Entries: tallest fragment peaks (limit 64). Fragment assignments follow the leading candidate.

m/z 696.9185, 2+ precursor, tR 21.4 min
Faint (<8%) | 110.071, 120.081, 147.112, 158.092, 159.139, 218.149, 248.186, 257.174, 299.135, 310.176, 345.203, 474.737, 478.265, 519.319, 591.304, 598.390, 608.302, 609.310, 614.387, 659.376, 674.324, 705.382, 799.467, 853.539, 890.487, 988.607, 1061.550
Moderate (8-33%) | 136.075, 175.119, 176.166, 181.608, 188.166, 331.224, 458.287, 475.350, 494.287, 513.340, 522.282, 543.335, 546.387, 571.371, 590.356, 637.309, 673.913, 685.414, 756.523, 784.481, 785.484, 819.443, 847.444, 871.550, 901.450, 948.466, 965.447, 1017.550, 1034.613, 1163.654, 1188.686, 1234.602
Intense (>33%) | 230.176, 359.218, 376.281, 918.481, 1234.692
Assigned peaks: {"imm Y": 136.075, "a1": 331.224, "b1": 359.218, "y1": 376.281, "y2": 475.350, "a2": 494.287, "b2": 522.282, "y3": 546.387, "a3": 609.310, "b3": 637.309, "y5": 756.523, "b5": 847.444, "y6-18": 853.539, "y6": 871.550, "a6": 890.487, "b6": 918.481, "b7": 1017.550, "y7": 1034.613}
Likeliest peptide: [TMT6plex]-EYS[Formyl]PLAVK[TMT6plex] (confidence 90%)
Calculated mass: 1391.8066 Da
Error: +11.4 ppm
Protein match: Aspartate ammonia-lyase (aspA, Q8XDS0)
Residues: 244-251
Species: Escherichia coli
Precursor neutral mass: 1391.822 Da
Order taken from the database: P4-L5

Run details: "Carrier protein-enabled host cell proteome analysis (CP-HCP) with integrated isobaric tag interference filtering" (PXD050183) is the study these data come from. The analysed material came from Escherichia coli. Recorded for this sample: strain: DH5-alpha; material: cell lysate digest; medium: LB broth. Digestion: trypsin. Spectra were recorded on Orbitrap Fusion using HCD fragmentation.